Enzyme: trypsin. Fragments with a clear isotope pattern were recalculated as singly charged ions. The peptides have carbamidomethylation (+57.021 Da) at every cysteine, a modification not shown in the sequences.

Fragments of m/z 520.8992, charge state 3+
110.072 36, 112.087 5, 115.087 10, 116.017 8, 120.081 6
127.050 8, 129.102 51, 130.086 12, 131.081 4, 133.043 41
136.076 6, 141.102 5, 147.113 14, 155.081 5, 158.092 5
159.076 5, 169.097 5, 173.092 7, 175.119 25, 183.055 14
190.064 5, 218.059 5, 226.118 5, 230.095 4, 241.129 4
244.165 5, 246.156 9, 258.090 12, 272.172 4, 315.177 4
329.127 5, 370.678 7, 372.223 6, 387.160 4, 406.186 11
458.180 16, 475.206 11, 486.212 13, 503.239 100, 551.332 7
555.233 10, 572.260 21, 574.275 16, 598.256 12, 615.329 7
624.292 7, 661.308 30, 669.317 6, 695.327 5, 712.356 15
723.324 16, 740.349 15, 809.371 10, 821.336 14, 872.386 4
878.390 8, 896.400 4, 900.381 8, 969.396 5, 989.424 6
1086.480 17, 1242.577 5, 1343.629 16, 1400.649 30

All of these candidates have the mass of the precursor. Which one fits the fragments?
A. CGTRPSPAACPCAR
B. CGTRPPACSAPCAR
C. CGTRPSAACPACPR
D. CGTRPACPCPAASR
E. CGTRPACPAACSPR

Option B. How many b and y ions does each candidate match? 12 for A, 19 for B, 11 for C, 11 for D and 13 for E.

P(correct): 0.99
Fragment annotation: y1 (175.12); y2 (246.16); y3 (406.19); y4 (503.24); y5 (574.28); y6 (661.31); y7 (821.34); y9 (989.42); y10 (1086.48); y11 (1242.58); y12 (1343.63); y13 (1400.65); b2 (218.06); b4 (475.21); b5 (572.26); b6 (669.32); b7 (740.35); b7(2+) (370.68); b8 (900.38); y1-NH3 (158.09); y4-NH3 (486.21); b4-NH3 (458.18); b5-NH3 (555.23); b7-NH3 (723.32); b9-H2O (969.40); a1 (133.04); a2 (190.06); a7 (712.36); a8 (872.39); int. GT-CO (131.08); int. PA-CO (141.10); int. GT (159.08); int. PA (169.10); int. PC-CO (230.10); int. PC (258.09); int. GTR (315.18); int. PAC (329.13); R-NH3 immonium (112.09)